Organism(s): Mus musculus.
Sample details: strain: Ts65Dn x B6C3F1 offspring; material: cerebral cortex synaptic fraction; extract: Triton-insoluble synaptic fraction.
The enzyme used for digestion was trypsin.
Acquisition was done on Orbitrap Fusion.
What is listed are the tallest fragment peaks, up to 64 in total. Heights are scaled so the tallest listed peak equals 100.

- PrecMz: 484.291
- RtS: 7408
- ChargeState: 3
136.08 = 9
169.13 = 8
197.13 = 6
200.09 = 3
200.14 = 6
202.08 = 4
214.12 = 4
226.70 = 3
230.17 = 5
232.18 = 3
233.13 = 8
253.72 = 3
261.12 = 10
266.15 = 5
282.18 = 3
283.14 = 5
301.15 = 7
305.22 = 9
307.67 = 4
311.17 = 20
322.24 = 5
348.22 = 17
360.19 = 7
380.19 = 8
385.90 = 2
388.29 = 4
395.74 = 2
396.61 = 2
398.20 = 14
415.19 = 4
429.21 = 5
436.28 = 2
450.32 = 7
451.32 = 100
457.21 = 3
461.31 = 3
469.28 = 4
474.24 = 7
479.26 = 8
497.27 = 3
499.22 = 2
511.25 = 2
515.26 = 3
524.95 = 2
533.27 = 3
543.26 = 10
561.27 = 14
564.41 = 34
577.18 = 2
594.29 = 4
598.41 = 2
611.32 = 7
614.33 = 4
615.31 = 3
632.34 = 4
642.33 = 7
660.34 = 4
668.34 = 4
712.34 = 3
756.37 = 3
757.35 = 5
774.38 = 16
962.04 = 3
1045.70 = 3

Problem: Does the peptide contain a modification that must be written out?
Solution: Yes. What should be reported: a TMTpro tag on K10.

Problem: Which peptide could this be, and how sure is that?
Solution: {"YPVNSVNILK[+304.2071]": "99%"}

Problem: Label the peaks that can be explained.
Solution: 136.08 [imm Y]; 169.13 [internal-PV-CO]; 197.13 [internal-PV]; 202.08 [internal-NS]; 214.12 [internal-VN]; 233.13 [a2]; 261.12 [b2]; 283.14 [internal-VNS-H2O]; 301.15 [internal-VNS]; 305.22 [intact tag]; 311.17 [internal-PVN]; 360.19 [b3]; 398.20 [internal-PVNS]; 415.19 [internal-NSVN]; 451.32 [y1]; 457.21 [b4-NH3]; 474.24 [b4]; 497.27 [internal-PVNSV]; 533.27 [a5]; 543.26 [b5-H2O]; 561.27 [b5]; 564.41 [y2]; 611.32 [internal-PVNSVN]; 632.34 [a6]; 642.33 [b6-H2O]; 660.34 [b6]; 756.37 [b7-H2O]; 757.35 [b7-NH3]; 774.38 [b7]